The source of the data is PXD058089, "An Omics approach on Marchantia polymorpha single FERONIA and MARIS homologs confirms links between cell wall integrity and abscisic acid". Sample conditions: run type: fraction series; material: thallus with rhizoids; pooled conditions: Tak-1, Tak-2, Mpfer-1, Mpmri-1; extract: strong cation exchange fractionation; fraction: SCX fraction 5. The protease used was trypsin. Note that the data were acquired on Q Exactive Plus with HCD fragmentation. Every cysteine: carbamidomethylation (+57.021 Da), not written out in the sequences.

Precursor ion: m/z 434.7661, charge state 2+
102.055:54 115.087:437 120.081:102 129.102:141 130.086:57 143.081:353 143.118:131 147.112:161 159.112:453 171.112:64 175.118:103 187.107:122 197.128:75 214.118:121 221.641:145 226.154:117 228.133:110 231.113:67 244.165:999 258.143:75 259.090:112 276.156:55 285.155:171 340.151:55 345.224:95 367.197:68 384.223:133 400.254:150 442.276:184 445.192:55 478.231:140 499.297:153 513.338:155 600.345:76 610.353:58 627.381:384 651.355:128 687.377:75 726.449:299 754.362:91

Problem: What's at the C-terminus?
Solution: It is lysine (K).

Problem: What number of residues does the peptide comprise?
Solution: A total of 9 residues.

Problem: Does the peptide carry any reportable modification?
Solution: The answer is no.

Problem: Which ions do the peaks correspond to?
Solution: 115.09: a2, 129.10: y1-H2O, 130.09: y1-NH3, 143.08: b2, 143.12: int. AV-CO, 147.11: y1, 171.11: int. AV, 197.13: int. VP, 214.12: int. VN, 226.15: y2-H2O, 228.13: int. NL, 244.17: y2, 285.16: int. AVN, 384.22: int. VNLG, 400.25: y4, 513.34: y5, 610.35: y6-NH3, 627.38: y6, 726.45: y7

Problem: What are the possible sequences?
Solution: {"AAVNLGVPK": "almost certain"}